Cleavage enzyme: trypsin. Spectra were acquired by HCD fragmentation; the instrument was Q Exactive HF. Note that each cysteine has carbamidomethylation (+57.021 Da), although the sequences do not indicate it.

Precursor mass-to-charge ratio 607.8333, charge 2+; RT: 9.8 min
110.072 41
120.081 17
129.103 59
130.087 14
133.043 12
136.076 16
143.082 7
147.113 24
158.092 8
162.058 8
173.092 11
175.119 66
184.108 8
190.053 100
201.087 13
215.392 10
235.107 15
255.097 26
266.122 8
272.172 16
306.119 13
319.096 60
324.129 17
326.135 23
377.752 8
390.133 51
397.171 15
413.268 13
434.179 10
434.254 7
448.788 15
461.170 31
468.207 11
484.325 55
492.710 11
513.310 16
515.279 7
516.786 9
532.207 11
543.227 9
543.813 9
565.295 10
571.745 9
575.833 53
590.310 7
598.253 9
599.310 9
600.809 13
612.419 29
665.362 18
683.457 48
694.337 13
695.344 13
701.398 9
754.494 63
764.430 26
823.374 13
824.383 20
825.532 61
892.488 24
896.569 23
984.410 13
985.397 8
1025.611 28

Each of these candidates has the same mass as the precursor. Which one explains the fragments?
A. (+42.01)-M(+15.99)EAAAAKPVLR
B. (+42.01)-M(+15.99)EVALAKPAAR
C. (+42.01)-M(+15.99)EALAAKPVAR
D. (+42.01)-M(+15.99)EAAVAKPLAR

A. Counting the matched b and y ions gives 17 for A, 7 for B, 10 for C and 13 for D.

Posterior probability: 0.99
Peak assignments: 143.082: int AA, 158.092: y1-NH3, 162.058: a1, 173.092: int EA-CO, 175.119: y1, 190.053: b1, 201.087: int EA, 255.097: b2-CH4SO, 319.096: b2, 326.135: b3-CH4SO, 377.752: y7 2+, 390.133: b3, 397.171: b4-CH4SO, 413.268: y8 2+, 448.788: y9 2+, 461.170: b4, 468.207: b5-CH4SO, 484.325: y4, 513.310: y10 2+, 532.207: b5, 575.833: precursor-CH4SO 2+, 612.419: y5, 683.457: y6, 754.494: y7, 825.532: y8, 896.569: y9, 1025.611: y10